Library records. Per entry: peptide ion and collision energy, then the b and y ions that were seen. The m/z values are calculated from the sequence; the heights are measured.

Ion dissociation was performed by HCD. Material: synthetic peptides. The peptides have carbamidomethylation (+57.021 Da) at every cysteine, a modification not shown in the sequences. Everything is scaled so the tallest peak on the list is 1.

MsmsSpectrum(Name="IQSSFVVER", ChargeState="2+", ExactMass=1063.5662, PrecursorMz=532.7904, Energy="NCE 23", peaks=[(175.119, 0.010, "y(1)"), (242.150, 0.460, "b(2)"), (304.162, 0.020, "y(2)"), (329.182, 0.050, "b(3)"), (403.230, 0.050, "y(3)"), (476.248, 0.110, "y(8)^2+"), (502.298, 0.050, "y(4)"), (649.367, 0.060, "y(5)"), (736.399, 0.100, "y(6)"), (823.431, 1.000, "y(7)"), (951.489, 0.060, "y(8)")])

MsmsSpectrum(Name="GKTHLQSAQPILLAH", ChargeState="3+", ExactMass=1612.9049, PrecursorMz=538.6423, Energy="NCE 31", peaks=[(156.077, 0.460, "y(1)"), (186.124, 0.050, "b(2)"), (227.114, 0.320, "y(2)"), (269.161, 0.020, "b(5)^2+"), (287.171, 0.010, "b(3)"), (332.213, 0.610, "y(6)^2+"), (333.190, 0.060, "b(6)^2+"), (340.198, 0.210, "y(3)"), (376.706, 0.090, "b(7)^2+"), (412.225, 0.310, "b(8)^2+"), (424.230, 0.080, "b(4)"), (453.282, 0.380, "y(4)"), (476.254, 0.450, "b(9)^2+"), (524.780, 0.080, "b(10)^2+"), (537.314, 0.090, "b(5)"), (539.306, 0.180, "y(10)^2+"), (566.366, 0.140, "y(5)"), (581.322, 0.040, "b(11)^2+"), (637.864, 0.030, "b(12)^2+"), (663.419, 1.000, "y(6)"), (665.373, 0.100, "b(6)"), (714.902, 0.010, "y(13)^2+"), (752.405, 0.060, "b(7)"), (791.477, 0.020, "y(7)"), (823.442, 0.260, "b(8)"), (949.547, 0.020, "y(9)"), (951.501, 0.200, "b(9)")])

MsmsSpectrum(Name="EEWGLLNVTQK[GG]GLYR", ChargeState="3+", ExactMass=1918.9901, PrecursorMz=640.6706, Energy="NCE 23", peaks=[(175.119, 0.040, "y(1)"), (259.092, 0.180, "b(2)"), (338.182, 0.040, "y(2)"), (375.716, 0.090, "y(5)^2+"), (439.746, 0.080, "y(6)^2+"), (445.172, 0.050, "b(3)"), (451.266, 0.030, "y(3)"), (490.270, 0.250, "y(7)^2+"), (508.288, 0.160, "y(4)"), (539.804, 0.090, "y(8)^2+"), (596.825, 0.460, "y(9)^2+"), (615.277, 0.030, "b(5)"), (653.367, 1.000, "y(10)^2+"), (709.909, 0.220, "y(11)^2+"), (738.420, 0.880, "y(12)^2+"), (750.426, 0.030, "y(5)"), (831.460, 0.810, "y(13)^2+"), (873.446, 0.030, "b(14)^2+"), (878.484, 0.090, "y(6)"), (895.981, 0.040, "y(14)^2+"), (979.532, 0.100, "y(7)")])

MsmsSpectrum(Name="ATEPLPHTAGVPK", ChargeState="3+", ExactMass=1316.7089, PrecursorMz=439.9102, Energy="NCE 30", peaks=[(147.113, 0.100, "y(1)"), (173.092, 0.220, "b(2)"), (244.166, 0.760, "y(2)"), (343.234, 0.030, "y(3)"), (355.203, 0.190, "y(7)^2+"), (400.255, 0.040, "y(4)"), (403.730, 1.000, "y(8)^2+"), (460.272, 0.060, "y(9)^2+"), (471.293, 0.060, "y(5)"), (508.798, 0.240, "y(10)^2+"), (572.340, 0.180, "y(6)"), (709.399, 0.100, "y(7)"), (806.452, 0.550, "y(8)"), (919.536, 0.030, "y(9)"), (1016.589, 0.040, "y(10)")])

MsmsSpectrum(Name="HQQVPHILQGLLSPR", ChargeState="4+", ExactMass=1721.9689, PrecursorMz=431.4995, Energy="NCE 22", peaks=[(175.119, 0.020, "y(1)"), (180.106, 0.020, "y(3)^2+"), (236.648, 0.050, "y(4)^2+"), (272.172, 0.080, "y(2)"), (359.204, 0.300, "y(3)"), (361.202, 0.040, "b(9)^3+"), (364.185, 0.060, "b(6)^2+"), (380.209, 0.030, "b(10)^3+"), (420.727, 0.060, "b(7)^2+"), (472.288, 0.530, "y(4)"), (477.269, 0.090, "b(8)^2+"), (484.609, 0.020, "b(13)^3+"), (493.252, 0.020, "b(4)"), (541.299, 0.090, "b(9)^2+"), (569.809, 1.000, "b(10)^2+"), (585.372, 0.010, "y(5)"), (626.352, 0.240, "b(11)^2+"), (642.393, 0.030, "y(6)"), (682.893, 0.020, "b(12)^2+"), (727.363, 0.010, "b(6)"), (840.448, 0.010, "b(7)")])

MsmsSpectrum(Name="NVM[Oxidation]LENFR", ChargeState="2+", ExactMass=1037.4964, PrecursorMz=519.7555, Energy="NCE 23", peaks=[(175.119, 0.030, "y(1)"), (214.119, 0.340, "b(2)"), (322.187, 0.030, "y(2)"), (361.154, 0.240, "b(3)"), (413.200, 0.230, "y(6)^2+"), (436.230, 0.100, "y(3)"), (462.734, 0.240, "y(7)^2+"), (474.238, 0.050, "b(4)"), (565.273, 0.220, "y(4)"), (603.281, 0.030, "b(5)"), (678.357, 0.420, "y(5)"), (825.392, 1.000, "y(6)")])

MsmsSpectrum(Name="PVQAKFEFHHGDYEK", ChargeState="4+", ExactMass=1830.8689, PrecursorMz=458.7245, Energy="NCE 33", peaks=[(147.113, 1.000, "y(1)"), (197.128, 0.610, "b(2)"), (262.663, 0.020, "b(5)^2+"), (276.155, 0.220, "y(2)"), (325.187, 0.740, "b(3)"), (336.197, 0.050, "b(6)^2+"), (374.667, 0.840, "y(6)^2+"), (396.224, 0.270, "b(4)"), (400.719, 0.020, "b(7)^2+"), (407.877, 0.030, "b(10)^3+"), (436.860, 0.040, "y(10)^3+"), (439.219, 0.510, "y(3)"), (443.196, 0.250, "y(7)^2+"), (465.226, 0.300, "b(12)^3+"), (479.558, 0.030, "y(11)^3+"), (516.730, 0.300, "y(8)^2+"), (519.581, 0.020, "b(13)^3+"), (524.319, 0.090, "b(5)"), (542.782, 0.090, "b(9)^2+"), (545.923, 0.070, "y(13)^3+"), (554.246, 0.130, "y(4)"), (578.946, 0.180, "y(14)^3+"), (581.252, 0.230, "y(9)^2+"), (611.267, 0.930, "y(5)"), (639.823, 0.130, "b(11)^2+"), (654.786, 0.500, "y(10)^2+"), (697.336, 0.290, "b(12)^2+"), (718.833, 0.150, "y(11)^2+"), (748.326, 0.740, "y(6)"), (754.352, 0.300, "y(12)^2+"), (778.868, 0.040, "b(13)^2+"), (885.385, 0.130, "y(7)"), (947.499, 0.040, "b(8)"), (1032.453, 0.090, "y(8)"), (1084.557, 0.050, "b(9)"), (1161.496, 0.070, "y(9)"), (1308.564, 0.060, "y(10)")])

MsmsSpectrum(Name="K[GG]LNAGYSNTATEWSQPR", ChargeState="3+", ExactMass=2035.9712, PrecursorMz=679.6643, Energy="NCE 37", peaks=[(175.119, 0.130, "y(1)"), (272.172, 0.470, "y(2)"), (356.229, 0.110, "b(2)"), (400.230, 0.160, "y(3)"), (470.272, 0.090, "b(3)"), (487.262, 0.620, "y(4)"), (532.262, 0.020, "b(9)^2+"), (541.309, 0.110, "b(4)"), (598.331, 0.170, "b(5)"), (673.342, 1.000, "y(5)"), (761.394, 0.170, "b(6)"), (784.360, 0.060, "y(14)^2+"), (802.384, 0.420, "y(6)"), (848.426, 0.080, "b(7)"), (903.432, 0.840, "y(7)"), (962.469, 0.050, "b(8)"), (974.469, 0.320, "y(8)"), (1063.517, 0.030, "b(9)"), (1075.517, 0.080, "y(9)")])

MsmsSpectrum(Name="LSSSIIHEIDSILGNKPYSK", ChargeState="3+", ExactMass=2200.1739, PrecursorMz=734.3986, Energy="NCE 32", peaks=[(147.113, 0.310, "y(1)"), (199.108, 0.090, "y(3)^2+"), (201.123, 0.360, "b(2)"), (234.145, 0.190, "y(2)"), (288.155, 0.060, "b(3)"), (368.703, 0.060, "y(6)^2+"), (375.187, 0.070, "b(4)"), (397.208, 0.210, "y(3)"), (453.756, 0.240, "y(8)^2+"), (488.271, 0.060, "b(5)"), (494.261, 0.700, "y(4)"), (553.814, 0.100, "y(10)^2+"), (622.356, 0.130, "y(5)"), (732.391, 0.090, "y(13)^2+"), (736.399, 0.120, "y(6)"), (790.420, 0.050, "b(15)^2+"), (793.420, 1.000, "y(7)"), (800.920, 0.400, "y(14)^2+"), (857.462, 0.290, "y(15)^2+"), (867.457, 0.140, "b(8)"), (906.504, 0.590, "y(8)"), (914.004, 0.080, "y(16)^2+"), (957.520, 0.130, "y(17)^2+"), (980.541, 0.130, "b(9)"), (1001.036, 0.370, "y(18)^2+"), (1044.552, 0.330, "y(19)^2+"), (1095.568, 0.140, "b(10)"), (1106.620, 0.120, "y(10)"), (1182.600, 0.360, "b(11)"), (1221.647, 0.200, "y(11)"), (1295.684, 0.150, "b(12)"), (1334.731, 0.120, "y(12)"), (1463.774, 0.070, "y(13)"), (1600.833, 0.080, "y(14)")])

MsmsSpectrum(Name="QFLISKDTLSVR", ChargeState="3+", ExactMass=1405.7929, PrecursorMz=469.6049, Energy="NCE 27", peaks=[(175.119, 0.080, "y(1)"), (237.655, 0.010, "y(4)^2+"), (274.187, 0.050, "y(2)"), (276.134, 0.080, "b(2)"), (288.179, 0.010, "y(5)^2+"), (361.219, 0.620, "y(3)"), (389.218, 0.060, "b(3)"), (409.740, 0.200, "y(7)^2+"), (453.256, 1.000, "y(8)^2+"), (474.303, 0.330, "y(4)"), (509.798, 0.680, "y(9)^2+"), (566.340, 0.620, "y(10)^2+"), (575.351, 0.360, "y(5)"), (639.874, 0.140, "y(11)^2+"), (690.378, 0.700, "y(6)"), (818.473, 0.070, "y(7)"), (905.505, 0.230, "y(8)"), (1018.589, 0.010, "y(9)")])

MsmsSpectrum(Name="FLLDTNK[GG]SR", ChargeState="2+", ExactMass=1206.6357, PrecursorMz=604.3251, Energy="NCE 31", peaks=[(175.119, 0.040, "y(1)"), (261.160, 0.430, "b(2)"), (262.151, 0.060, "y(2)"), (360.193, 0.030, "y(5)^2+"), (417.707, 0.030, "y(6)^2+"), (474.249, 0.080, "y(7)^2+"), (504.289, 0.070, "y(3)"), (530.791, 0.050, "y(8)^2+"), (618.332, 0.130, "y(4)"), (719.379, 0.390, "y(5)"), (834.406, 0.700, "y(6)"), (947.490, 1.000, "y(7)"), (1060.575, 0.080, "y(8)")])

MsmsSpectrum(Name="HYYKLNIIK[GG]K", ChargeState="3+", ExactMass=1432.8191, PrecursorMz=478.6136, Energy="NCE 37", peaks=[(147.113, 0.140, "y(1)"), (296.648, 0.030, "b(4)^2+"), (301.130, 1.000, "b(2)"), (353.190, 0.150, "b(5)^2+"), (389.251, 0.840, "y(2)"), (410.211, 0.090, "b(6)^2+"), (464.193, 0.380, "b(3)"), (466.753, 0.070, "b(7)^2+"), (485.824, 0.070, "y(7)^2+"), (502.335, 0.490, "y(3)"), (523.295, 0.050, "b(8)^2+"), (567.356, 0.030, "y(8)^2+"), (592.288, 0.160, "b(4)"), (615.419, 0.180, "y(4)"), (648.887, 0.010, "y(9)^2+"), (705.372, 0.130, "b(5)"), (729.462, 0.170, "y(5)"), (819.415, 0.080, "b(6)"), (842.546, 0.100, "y(6)"), (932.499, 0.040, "b(7)"), (970.641, 0.040, "y(7)"), (1045.583, 0.030, "b(8)")])

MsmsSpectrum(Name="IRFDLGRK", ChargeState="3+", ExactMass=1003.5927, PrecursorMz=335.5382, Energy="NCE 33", peaks=[(147.113, 0.260, "y(1)"), (180.621, 0.020, "y(3)^2+"), (237.163, 0.180, "y(4)^2+"), (266.648, 0.030, "b(4)^2+"), (270.192, 0.290, "b(2)"), (303.214, 0.050, "y(2)"), (360.235, 1.000, "y(3)"), (368.211, 0.010, "y(6)^2+"), (417.261, 0.070, "b(3)"), (429.751, 0.030, "b(7)^2+"), (446.262, 0.200, "y(7)^2+"), (473.319, 0.210, "y(4)"), (532.288, 0.790, "b(4)"), (588.346, 0.070, "y(5)"), (735.415, 0.020, "y(6)")])

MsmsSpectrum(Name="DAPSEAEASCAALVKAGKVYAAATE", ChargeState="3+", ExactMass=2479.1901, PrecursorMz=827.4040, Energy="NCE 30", peaks=[(148.060, 0.561, "y(1)"), (187.071, 0.317, "b(2)"), (249.108, 0.927, "y(2)"), (284.124, 0.098, "b(3)"), (320.145, 0.171, "y(3)"), (391.182, 0.146, "y(4)"), (500.199, 0.146, "b(5)"), (604.338, 0.122, "y(12)^2+"), (625.283, 0.171, "y(6)"), (811.932, 0.171, "y(16)^2+"), (855.448, 0.537, "y(17)^2+"), (890.967, 0.561, "y(18)^2+"), (909.468, 0.268, "y(9)"), (955.488, 0.659, "y(19)^2+"), (980.505, 0.317, "y(10)"), (991.007, 1.000, "y(20)^2+"), (1055.528, 0.488, "y(21)^2+"), (1099.044, 0.878, "y(22)^2+"), (1108.600, 0.463, "y(11)"), (1147.570, 0.390, "y(23)^2+"), (1207.668, 0.220, "y(12)")])